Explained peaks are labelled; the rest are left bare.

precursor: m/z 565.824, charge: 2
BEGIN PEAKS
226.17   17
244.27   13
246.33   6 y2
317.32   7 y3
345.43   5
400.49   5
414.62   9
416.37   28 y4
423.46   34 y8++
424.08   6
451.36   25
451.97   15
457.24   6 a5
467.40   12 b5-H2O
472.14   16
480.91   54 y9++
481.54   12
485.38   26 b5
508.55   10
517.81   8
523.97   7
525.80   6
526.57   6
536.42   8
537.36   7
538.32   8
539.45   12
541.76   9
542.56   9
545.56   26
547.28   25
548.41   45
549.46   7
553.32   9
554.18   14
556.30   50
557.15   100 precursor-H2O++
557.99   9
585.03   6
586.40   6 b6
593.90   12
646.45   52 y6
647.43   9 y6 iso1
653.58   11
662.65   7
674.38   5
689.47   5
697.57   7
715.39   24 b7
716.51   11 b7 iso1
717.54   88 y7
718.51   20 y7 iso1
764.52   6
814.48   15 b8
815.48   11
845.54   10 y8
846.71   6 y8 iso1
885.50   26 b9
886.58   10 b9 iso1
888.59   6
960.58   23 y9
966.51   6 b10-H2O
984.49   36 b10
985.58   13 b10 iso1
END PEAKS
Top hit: GIDKATEVAVK
Conf.: 0.99
Theoretical neutral mass: 1129.6343 Da
Explained intensity: 57%
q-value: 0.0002
Order not shown by the fragments: G1-I2

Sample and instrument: Organisms in this study: Bathymodiolus thermophilus and Bathymodiolus azoricus. Peptides were generated by digestion with trypsin. Fragment m/z values are accurate only to about 0.5.